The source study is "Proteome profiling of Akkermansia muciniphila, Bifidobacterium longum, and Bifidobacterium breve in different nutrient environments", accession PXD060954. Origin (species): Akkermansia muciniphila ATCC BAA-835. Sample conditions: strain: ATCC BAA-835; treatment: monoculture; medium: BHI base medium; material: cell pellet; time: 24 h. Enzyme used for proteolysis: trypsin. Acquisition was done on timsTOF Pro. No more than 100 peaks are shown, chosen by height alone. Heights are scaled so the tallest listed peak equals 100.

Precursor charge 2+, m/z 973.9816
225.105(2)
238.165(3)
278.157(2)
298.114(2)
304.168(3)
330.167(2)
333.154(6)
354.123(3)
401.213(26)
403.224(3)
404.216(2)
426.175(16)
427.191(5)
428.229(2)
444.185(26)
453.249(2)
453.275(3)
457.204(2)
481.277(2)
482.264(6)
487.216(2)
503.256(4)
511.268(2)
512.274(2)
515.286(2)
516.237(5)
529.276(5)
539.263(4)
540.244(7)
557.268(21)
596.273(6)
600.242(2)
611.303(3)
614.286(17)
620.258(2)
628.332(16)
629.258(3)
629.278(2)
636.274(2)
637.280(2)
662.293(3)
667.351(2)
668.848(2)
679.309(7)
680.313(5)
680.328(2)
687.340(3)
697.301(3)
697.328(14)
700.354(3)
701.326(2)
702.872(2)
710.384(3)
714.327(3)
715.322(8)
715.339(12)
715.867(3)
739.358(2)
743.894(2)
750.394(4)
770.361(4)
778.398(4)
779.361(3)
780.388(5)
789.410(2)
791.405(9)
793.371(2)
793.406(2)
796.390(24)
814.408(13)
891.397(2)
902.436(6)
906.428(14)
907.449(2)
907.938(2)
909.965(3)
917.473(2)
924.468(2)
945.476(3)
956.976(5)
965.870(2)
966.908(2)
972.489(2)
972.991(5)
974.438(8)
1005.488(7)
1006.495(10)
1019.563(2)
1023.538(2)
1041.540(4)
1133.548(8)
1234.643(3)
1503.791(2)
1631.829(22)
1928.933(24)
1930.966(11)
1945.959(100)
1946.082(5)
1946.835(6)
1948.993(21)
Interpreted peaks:
| m/z | ion |
|---|---|
| 304.168 | y2 +ER |
| 401.213 | y3 +P |
| 628.332 | y5 +NL |
| 791.405 | y6 +Y |
| 906.428 | y7 +D |
| 1005.488 | y8 +V |
| 503.256 | y8++ |
| 1133.548 | y9 +Q |
| 667.351 | y11++ +TV |
| 1503.791 | y13 +LG |
| 1631.829 | y14 +Q |
| 444.185 | b3 +EWQ |
| 557.268 | b4 +L |
| 614.286 | b5 +G |
| 715.339 | b6 +T |
| 814.408 | b7 +V |
| 1041.540 | b9 +QV |
| 611.303 | y5-NH3 |
| 687.340 | y12-NH3++ |
| 743.894 | y13-NH3++ |
| 298.114 | b2-H2O |
| 426.175 | b3-H2O |
| 539.263 | b4-H2O |
| 540.244 | b4-NH3 |
| 596.273 | b5-H2O |
| 697.328 | b6-H2O |
| 796.390 | b7-H2O |
| 924.468 | b8-H2O |
| 1023.538 | b9-H2O |
| 529.276 | a4 |
| 428.229 | internal WQL |
Likeliest peptide: EWQLGTVQVDYNLPER (confidence 99%)
Modifications: none
Molecular formula: C87H131N23O28
Calculated monoisotopic mass: 1945.9534 Da
Error: -2.4 ppm
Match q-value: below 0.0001
Source protein: Threonine--tRNA ligase (thrS, B2UMJ4)
Position in protein: 466-481